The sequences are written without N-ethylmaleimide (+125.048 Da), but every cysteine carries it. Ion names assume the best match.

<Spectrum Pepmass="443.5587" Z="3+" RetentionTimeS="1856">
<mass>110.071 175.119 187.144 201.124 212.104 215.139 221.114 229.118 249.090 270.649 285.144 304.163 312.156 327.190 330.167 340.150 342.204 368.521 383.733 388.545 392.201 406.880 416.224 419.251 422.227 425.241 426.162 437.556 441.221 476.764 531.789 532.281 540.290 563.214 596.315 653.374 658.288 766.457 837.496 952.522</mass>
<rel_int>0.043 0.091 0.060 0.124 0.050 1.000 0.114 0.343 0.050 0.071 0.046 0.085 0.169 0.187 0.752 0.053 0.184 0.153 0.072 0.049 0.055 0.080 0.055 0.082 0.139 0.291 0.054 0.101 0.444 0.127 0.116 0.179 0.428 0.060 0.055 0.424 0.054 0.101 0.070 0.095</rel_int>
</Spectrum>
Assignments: y1 +R 175.119, y2 +E 304.163, y3 +H 441.221, y3++ 221.114, y4 +V 540.290, y4++ 270.649, y5 +L 653.374, y5++ 327.190, y6 +I 766.457, y6++ 383.733, y7 +A 837.496, y7++ 419.251, y8 +D 952.522, y8++ 476.764, b2 +M[+15.9949]T 249.090, b5 +QDA 563.214, y9-H2O++ 531.789, y9-NH3++ 532.281, b6-H2O 658.288, p-CH4SO+++ 422.227, p-H2O+++ 437.556, imm. H 110.071
Candidates, best first:
#1 M[+15.9949]TQDAILVHER, almost certain, 99%
Calculated monoisotopic mass: 1327.6554 Da
Error: -0.9 ppm
Matched intensity: 47%
Bond coverage: 9 of 10
Precursor neutral mass: 1327.654 Da
Order not shown by the fragments: M1-T2

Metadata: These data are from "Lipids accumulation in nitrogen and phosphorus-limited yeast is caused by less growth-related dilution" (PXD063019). The study covers Yarrowia lipolytica and Rhodotorula toruloides. The proteins were cleaved with trypsin. Fragmentation was done with HCD.